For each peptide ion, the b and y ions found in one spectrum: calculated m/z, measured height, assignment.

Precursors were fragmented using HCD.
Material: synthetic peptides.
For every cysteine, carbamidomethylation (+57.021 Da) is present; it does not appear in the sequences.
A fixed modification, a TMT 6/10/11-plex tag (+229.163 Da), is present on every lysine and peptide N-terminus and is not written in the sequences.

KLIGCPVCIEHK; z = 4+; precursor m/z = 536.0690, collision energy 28
(257.171,60.0%) = y2^2+ | (376.276,40.0%) = y1
(513.335,60.0%) = y2 | (515.828,100.0%) = b5^2+
(613.888,60.0%) = b7^2+ | (642.377,20.0%) = y3
(693.904,40.0%) = b8^2+

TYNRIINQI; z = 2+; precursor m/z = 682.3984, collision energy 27
(260.160,11.0%) = y2 | (331.218,19.0%) = b1
(374.203,17.0%) = y3 | (382.716,10.0%) = b4^2+
(487.287,12.0%) = y4 | (494.281,6.0%) = b2
(495.800,20.0%) = b6^2+ | (552.822,25.0%) = b7^2+
(616.851,100.0%) = b8^2+ | (990.593,12.0%) = b6
(1033.579,13.0%) = y8

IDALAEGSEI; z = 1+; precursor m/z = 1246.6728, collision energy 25
(343.254,18.0%) = b1 | (458.281,58.0%) = b2
(529.318,27.0%) = b3 | (534.241,2.0%) = y5
(605.278,3.0%) = y6 | (642.402,76.0%) = b4
(713.440,69.0%) = b5 | (789.399,1.0%) = y8
(842.482,100.0%) = b6 | (899.504,29.0%) = b7
(904.426,2.0%) = y9 | (986.536,35.0%) = b8
(1115.578,61.0%) = b9

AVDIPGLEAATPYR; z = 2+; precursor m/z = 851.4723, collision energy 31
(175.119,6.0%) = y1 | (301.207,20.0%) = b1
(400.276,14.0%) = b2 | (435.235,6.0%) = y3
(515.303,100.0%) = b3 | (536.283,1.0%) = y4
(628.387,52.0%) = b4 | (678.357,15.0%) = y6
(725.440,1.0%) = b5 | (782.461,4.0%) = b6
(807.400,3.0%) = y7 | (895.545,5.0%) = b7
(977.505,6.0%) = y9 | (1024.588,9.0%) = b8
(1074.558,71.0%) = y10 | (1095.625,4.0%) = b9
(1166.662,6.0%) = b10 | (1187.642,52.0%) = y11
(1267.710,9.0%) = b11 | (1302.669,17.0%) = y12
(1401.737,15.0%) = y13 | (1527.826,4.0%) = b13

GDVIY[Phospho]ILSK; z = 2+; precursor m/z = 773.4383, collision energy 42
(287.192,10.0%) = b1 | (376.276,29.0%) = y1
(402.219,100.0%) = b2 | (463.308,34.0%) = y2
(501.287,47.0%) = b3 | (576.392,23.0%) = y3
(614.371,38.0%) = b4 | (689.476,12.0%) = y4
(857.401,28.0%) = b5 | (932.506,5.0%) = y5
(970.485,10.0%) = b6 | (1045.590,3.0%) = y6
(1083.569,4.0%) = b7 | (1144.658,3.0%) = y7

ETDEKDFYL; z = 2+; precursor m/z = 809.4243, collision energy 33
(295.165,1.0%) = y2 | (359.213,13.0%) = b1
(460.260,3.0%) = b2 | (531.298,7.0%) = b5^2+
(575.287,27.0%) = b3 | (579.798,1.0%) = y7^2+
(588.811,100.0%) = b6^2+ | (662.345,26.0%) = b7^2+
(704.330,6.0%) = b4 | (743.877,36.0%) = b8^2+
(914.518,5.0%) = y5 | (1043.561,14.0%) = y6
(1158.588,2.0%) = y7 | (1259.636,6.0%) = y8